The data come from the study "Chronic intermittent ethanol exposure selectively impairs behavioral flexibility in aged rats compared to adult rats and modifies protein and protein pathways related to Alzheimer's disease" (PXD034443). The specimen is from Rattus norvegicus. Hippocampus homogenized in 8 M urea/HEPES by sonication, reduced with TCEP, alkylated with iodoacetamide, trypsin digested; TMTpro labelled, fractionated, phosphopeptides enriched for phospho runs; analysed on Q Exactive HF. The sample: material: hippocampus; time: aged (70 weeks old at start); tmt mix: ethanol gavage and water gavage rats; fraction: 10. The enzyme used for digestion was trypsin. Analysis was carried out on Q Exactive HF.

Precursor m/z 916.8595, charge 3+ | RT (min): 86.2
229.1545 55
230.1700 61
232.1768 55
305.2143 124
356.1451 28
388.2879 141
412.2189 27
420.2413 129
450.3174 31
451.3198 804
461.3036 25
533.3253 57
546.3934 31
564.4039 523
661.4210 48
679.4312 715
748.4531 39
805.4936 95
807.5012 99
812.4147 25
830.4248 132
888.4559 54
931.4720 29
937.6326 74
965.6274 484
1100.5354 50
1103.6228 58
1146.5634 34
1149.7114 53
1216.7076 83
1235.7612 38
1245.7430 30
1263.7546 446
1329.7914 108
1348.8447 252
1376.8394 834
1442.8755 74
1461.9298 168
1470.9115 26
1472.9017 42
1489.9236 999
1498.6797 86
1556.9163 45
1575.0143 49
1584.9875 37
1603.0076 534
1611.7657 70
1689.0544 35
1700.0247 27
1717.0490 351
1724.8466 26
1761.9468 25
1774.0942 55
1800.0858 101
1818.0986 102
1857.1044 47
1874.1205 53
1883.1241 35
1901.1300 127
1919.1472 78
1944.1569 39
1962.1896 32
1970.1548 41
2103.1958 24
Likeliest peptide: [+304.2071]-DLK[+304.2071]PSNLLLNTTC[+47.9847]DLK[+304.2071]
ID confidence: tentative, 60%
Other contenders: [+304.2071]-DLK[+304.2071]PSNLLINTTC[+47.9847]DLK[+304.2071], speculative, 25%
The sequence fits with Ile and with Leu.
Precursor neutral mass: 2747.557 Da
Assigned peaks (top candidate): 305.2143 [tag ion], 412.2189 [int(PSNL)], 420.2413 [b1], 451.3198 [y1], 533.3253 [b2], 546.3934 [y2-H2O], 564.4039 [y2], 661.4210 [y3-H2O], 679.4312 [y3], 812.4147 [y4-H2O], 830.4248 [y4], 931.4720 [y5], 937.6326 [a3], 965.6274 [b3], 1146.5634 [y7], 1149.7114 [b5], 1235.7612 [a6], 1245.7430 [b6-H2O], 1263.7546 [b6], 1348.8447 [a7], 1376.8394 [b7], 1461.9298 [a8], 1472.9017 [b8-NH3], 1489.9236 [b8], 1575.0143 [a9], 1584.9875 [b9-H2O], 1603.0076 [b9], 1689.0544 [a10], 1700.0247 [b10-NH3], 1717.0490 [b10], 1800.0858 [b11-H2O], 1818.0986 [b11], 1901.1300 [b12-H2O], 1919.1472 [b12]